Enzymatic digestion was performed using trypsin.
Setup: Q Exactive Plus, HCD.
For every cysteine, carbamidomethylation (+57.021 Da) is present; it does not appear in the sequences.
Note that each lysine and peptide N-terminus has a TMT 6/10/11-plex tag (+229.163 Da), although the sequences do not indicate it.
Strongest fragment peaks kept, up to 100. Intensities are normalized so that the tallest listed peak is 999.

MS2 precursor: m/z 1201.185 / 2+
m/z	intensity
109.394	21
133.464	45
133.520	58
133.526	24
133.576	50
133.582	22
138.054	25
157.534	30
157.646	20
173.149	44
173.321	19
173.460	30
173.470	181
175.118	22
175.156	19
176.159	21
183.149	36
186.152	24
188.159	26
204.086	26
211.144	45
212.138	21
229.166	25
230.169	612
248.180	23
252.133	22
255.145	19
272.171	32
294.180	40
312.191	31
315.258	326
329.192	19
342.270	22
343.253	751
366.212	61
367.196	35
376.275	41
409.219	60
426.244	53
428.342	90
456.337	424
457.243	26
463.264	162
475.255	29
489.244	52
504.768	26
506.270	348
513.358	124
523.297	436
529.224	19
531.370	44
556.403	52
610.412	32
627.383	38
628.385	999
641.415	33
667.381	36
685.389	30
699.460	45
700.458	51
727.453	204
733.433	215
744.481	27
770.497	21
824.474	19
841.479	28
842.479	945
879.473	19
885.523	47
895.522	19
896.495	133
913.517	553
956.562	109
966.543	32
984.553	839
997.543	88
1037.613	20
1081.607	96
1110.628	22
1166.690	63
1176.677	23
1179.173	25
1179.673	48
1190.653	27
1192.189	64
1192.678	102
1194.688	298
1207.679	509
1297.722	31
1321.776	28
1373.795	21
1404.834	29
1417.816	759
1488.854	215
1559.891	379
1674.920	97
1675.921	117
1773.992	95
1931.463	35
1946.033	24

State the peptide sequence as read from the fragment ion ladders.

The neutral mass is 2400.355 Da for the 2+ precursor at m/z 1201.185.

y series | from C-terminus | start H2O + H+ (19.018):
y1 175.118: +156.100 = R
y2 272.171: +97.053 = P
y3 329.192: +57.021 = G
y4 426.244: +97.052 = P
y5 523.297: +97.053 = P
y7 733.433: +210.136 = a gap that fits L/I + P (order open)
y8 896.495: +163.062 = Y
y9 997.543: +101.048 = T
y10 1110.628: +113.085 = L/I
y11 1207.679: +97.051 = P
y13 1417.816: +210.137 = a gap that fits L/I + P (order open)
y14 1488.854: +71.038 = A
y15 1559.891: +71.037 = A
y16 1674.920: +115.029 = D
y17 1773.992: +99.072 = V
y19 1946.033: +172.041 = a gap that fits D + G (order open)
Last y -> MH+ (whole peptide): 455.33 = maybe L/I + L/I, after taking off the terminal +229.16

Here is the b series, read from the N-terminus and starting from a proton (1.007):
b1 343.253: +342.246 = L/I with the terminal +229.16
b2 456.337: +113.084 = L/I
b3 513.358: +57.021 = G
b4 628.385: +115.027 = D
b5 727.453: +99.068 = V
b6 842.479: +115.026 = D
b7 913.517: +71.038 = A
b8 984.553: +71.036 = A
b9 1081.607: +97.054 = P
b10 1194.688: +113.081 = L/I
b12 1404.834: +210.146 = a gap that fits L/I + P (order open)

So far the sequence reads LLGDVDAAPLPLTY(210.136 Da)PPGPR, with masses in place of the unread parts. L is written for L/I.

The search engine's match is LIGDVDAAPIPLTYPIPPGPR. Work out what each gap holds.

Gap 210.136 -> PI (210.137)
Whole peptide: calculated 2400.362 Da, measured 2400.355.

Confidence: 99%
Peak identities: 175.118 = y1, 272.171 = y2, 329.192 = y3, 426.244 = y4, 523.297 = y5, 733.433 = y7, 896.495 = y8, 997.543 = y9, 1110.628 = y10, 1207.679 = y11, 1417.816 = y13, 1488.854 = y14, 1559.891 = y15, 1674.920 = y16, 1773.992 = y17, 1946.033 = y19, 343.253 = b1, 456.337 = b2, 513.358 = b3, 628.385 = b4, 727.453 = b5, 842.479 = b6, 913.517 = b7, 984.553 = b8, 1081.607 = b9, 1194.688 = b10, 1404.834 = b12, 255.145 = y2-NH3, 409.219 = y4-NH3, 506.270 = y5-NH3, 879.473 = y8-NH3, 1190.653 = y11-NH3, 824.474 = b6-H2O, 966.543 = b8-H2O, 1176.677 = b10-H2O, 315.258 = a1, 428.342 = a2, 699.460 = a5, 885.523 = a7, 956.562 = a8, 1166.690 = a10, 1192.189 = parent-H2O^2, 1192.678 = parent-NH3^2, 183.149 = int. PI-CO, 211.144 = int. PI, 252.133 = int. PPG, 294.180 = int. PLT-H2O, 312.191 = int. PLT, 475.255 = int. PLTY, 685.389 = int. PIPLTY, 230.169 = cleaved tag, 1675.921 = y16 13C